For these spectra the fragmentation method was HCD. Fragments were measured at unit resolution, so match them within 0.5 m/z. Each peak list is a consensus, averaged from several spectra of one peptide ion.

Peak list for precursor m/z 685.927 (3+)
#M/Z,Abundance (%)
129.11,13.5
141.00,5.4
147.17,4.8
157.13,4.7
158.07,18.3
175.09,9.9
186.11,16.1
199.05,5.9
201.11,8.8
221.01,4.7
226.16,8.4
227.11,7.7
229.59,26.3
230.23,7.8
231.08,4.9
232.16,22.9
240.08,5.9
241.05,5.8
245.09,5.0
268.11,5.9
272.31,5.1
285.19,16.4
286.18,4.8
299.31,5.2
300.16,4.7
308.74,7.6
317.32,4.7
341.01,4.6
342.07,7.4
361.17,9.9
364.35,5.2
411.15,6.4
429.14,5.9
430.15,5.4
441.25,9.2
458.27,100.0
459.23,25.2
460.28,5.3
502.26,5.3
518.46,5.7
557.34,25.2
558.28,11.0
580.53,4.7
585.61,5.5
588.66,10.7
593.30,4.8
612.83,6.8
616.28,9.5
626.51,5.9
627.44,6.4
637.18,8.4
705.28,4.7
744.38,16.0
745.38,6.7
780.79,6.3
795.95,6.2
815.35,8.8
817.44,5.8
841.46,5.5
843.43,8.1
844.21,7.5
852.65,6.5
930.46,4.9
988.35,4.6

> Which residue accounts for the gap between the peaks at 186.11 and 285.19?
Gap of 99.08 observed, consistent with residue mass 99.07 for valine (V).

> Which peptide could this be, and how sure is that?
NAVEDDAES[Phospho]DDEEVPEGR
Match confidence: secure, 99%
Close rivals: none

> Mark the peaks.
175.09 y1 +R, 232.16 y2 +G, 361.17 y3 +E, 458.27 y4 +P, 229.59 y4++, 557.34 y5 +V, 815.35 y7 +EE, 930.46 y8 +D, 186.11 b2 +NA, 285.19 b3 +V, 157.13 y1-H2O, 441.25 y4-NH3, 268.11 b3-NH3, 637.18 b12-H3PO4++, 616.28 a6, 158.07 a2 or y1-NH3, 459.23 y4 isotope, 558.28 y5 isotope